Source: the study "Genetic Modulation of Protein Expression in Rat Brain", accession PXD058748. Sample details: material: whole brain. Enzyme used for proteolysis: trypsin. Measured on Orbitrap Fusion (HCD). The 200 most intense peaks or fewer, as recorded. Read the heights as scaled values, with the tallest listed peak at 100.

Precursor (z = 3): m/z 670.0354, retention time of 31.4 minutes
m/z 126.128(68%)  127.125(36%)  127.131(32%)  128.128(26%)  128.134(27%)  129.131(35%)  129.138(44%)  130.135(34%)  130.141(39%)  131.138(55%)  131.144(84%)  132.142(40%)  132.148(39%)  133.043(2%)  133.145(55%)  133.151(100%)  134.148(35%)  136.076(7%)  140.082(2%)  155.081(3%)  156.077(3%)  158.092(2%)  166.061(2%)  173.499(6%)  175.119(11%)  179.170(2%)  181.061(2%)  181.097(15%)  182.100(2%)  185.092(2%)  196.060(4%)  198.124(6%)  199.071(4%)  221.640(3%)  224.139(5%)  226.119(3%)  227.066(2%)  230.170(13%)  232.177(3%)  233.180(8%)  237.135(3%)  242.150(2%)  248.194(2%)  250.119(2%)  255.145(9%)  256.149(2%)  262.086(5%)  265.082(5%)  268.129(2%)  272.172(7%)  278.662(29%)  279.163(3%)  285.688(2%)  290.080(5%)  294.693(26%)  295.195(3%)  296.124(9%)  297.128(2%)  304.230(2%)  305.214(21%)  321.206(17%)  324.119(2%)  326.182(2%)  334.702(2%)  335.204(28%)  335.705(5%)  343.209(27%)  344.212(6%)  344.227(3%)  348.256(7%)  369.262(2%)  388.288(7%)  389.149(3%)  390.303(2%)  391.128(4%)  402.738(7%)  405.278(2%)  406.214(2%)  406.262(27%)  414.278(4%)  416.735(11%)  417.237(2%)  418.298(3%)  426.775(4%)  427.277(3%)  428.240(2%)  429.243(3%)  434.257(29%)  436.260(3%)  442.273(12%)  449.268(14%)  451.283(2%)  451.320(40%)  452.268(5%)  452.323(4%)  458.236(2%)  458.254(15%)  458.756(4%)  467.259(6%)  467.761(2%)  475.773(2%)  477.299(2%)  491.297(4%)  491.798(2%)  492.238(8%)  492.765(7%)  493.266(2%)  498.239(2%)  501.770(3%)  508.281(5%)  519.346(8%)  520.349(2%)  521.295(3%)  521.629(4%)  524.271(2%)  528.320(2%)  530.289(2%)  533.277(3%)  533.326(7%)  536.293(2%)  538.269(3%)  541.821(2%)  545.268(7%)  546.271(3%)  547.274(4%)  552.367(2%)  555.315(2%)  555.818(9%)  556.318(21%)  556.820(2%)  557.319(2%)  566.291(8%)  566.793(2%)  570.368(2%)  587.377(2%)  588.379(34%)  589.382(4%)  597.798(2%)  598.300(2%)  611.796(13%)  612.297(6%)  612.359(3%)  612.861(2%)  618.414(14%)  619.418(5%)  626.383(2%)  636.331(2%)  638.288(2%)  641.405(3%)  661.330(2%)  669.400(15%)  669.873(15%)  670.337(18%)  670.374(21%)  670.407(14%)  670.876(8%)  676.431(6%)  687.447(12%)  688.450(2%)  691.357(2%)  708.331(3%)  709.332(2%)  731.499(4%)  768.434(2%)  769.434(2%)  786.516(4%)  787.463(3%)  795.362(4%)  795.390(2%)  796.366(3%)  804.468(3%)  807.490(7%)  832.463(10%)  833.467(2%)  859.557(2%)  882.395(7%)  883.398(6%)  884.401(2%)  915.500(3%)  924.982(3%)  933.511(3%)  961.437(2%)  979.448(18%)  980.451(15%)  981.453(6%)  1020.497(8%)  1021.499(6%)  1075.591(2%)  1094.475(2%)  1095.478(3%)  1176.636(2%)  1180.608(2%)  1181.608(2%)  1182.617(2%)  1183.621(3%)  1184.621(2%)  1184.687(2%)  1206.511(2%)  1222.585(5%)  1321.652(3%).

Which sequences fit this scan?
(+304.21)-HNLYTC(+57.02)EVVHK(+304.21)
Certainty: 99%
Also possible: nothing close

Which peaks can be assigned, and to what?
126.13 reporter, 127.13 reporter, 127.13 reporter, 128.13 reporter, 128.13 reporter, 129.13 reporter, 129.14 reporter, 130.14 reporter, 130.14 reporter, 131.14 reporter, 131.14 reporter, 132.14 reporter, 132.15 reporter, 133.04 immonium C(cam), 133.15 reporter, 133.15 reporter, 134.15 reporter, 136.08 immonium Y, 221.64 b1++, 278.66 b2++, 279.16 b2++ isotope, 294.69 y2++, 295.20 y2++ isotope, 305.21 whole tag, 335.20 b3++, 335.71 b3++ isotope, 344.23 y3++, 389.15 int. C(+57.02)EV, 391.13 int. TC(+57.02)E, 414.28 a1, 416.74 b4++, 417.24 b4++ isotope, 442.27 b1, 451.32 y1, 452.32 y1 isotope, 458.25 b5-H2O++, 458.76 b5-H2O++ isotope, 467.26 b5++, 467.76 b5++ isotope, 528.32 a2, 538.27 b6-H2O++, 547.27 b6++, 556.32 b2, 557.32 b2 isotope, 570.37 y2-H2O, 588.38 y2, 589.38 y2 isotope, 611.80 b7++, 612.30 b7++ isotope, 641.41 a3, 661.33 b8++, 687.45 y3, 688.45 y3 isotope, 786.52 y4, 804.47 a4, 832.46 b4, 833.47 b4 isotope, 915.50 b5-H2O, 933.51 b5, 1075.59 y6, 1176.64 y7, 1222.59 b7, 1321.65 b8

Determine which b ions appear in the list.
b1, b2, b3, b4, b5, b6, b7 and b8.

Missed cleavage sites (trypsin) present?
No missed cleavages.